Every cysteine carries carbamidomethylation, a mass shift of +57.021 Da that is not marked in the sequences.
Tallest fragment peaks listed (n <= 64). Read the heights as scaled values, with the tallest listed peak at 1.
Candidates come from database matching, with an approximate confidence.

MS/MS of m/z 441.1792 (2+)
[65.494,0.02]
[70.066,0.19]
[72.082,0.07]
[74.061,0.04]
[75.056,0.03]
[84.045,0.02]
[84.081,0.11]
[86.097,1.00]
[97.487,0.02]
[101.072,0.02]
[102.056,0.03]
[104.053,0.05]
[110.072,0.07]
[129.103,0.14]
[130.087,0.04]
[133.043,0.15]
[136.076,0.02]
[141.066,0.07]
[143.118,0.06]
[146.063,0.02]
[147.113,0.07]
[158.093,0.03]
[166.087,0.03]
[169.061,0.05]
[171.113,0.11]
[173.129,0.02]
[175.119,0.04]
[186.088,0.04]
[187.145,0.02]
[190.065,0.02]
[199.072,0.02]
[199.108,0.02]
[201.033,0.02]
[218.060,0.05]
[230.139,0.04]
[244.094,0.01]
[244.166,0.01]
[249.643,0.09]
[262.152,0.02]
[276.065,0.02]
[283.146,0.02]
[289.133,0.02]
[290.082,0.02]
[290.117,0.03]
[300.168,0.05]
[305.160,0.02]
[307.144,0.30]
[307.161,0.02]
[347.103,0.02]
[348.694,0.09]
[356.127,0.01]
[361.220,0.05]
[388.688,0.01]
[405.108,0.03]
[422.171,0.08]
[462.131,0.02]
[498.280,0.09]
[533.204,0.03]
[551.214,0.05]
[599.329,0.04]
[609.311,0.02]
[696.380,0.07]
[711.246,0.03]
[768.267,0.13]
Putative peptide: LGCEDCK, probability 0.99
Mods: only the fixed ones | Calculated monoisotopic mass: 880.3419 Da | Mass error: +2.2 ppm | Matched intensity: 62% | Cleavages seen: 6 of 6 | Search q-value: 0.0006 | Observed mass: 880.344 Da
Fragment ions:
imm(L/I): 86.097
y2: 307.144
imm(C(cam)): 133.043
y1-H2O: 129.103
y6: 768.267
b2: 171.113
imm(K-NH3): 84.081
y3: 422.171
y1: 147.113
a2: 143.118
internal GC: 218.060
y4: 551.214
y1-NH3: 130.087
internal CED: 405.108
y5: 711.246
imm(E): 102.056
y2-NH3: 290.117
y4-H2O: 533.204
internal CE: 290.082
y2-H2O: 289.133
internal GCED: 462.131
imm(E-H2O): 84.045
internal DC: 276.065
internal GCE: 347.103
internal GC-CO: 190.065
y5++: 356.127

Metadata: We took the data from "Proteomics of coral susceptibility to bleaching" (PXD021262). Conditions of this sample: organism: Montipora capitata; material: coral tissue and skeletal matrix. The protein sample was treated with trypsin for digestion. Fragmentation: HCD; instrument: Q Exactive.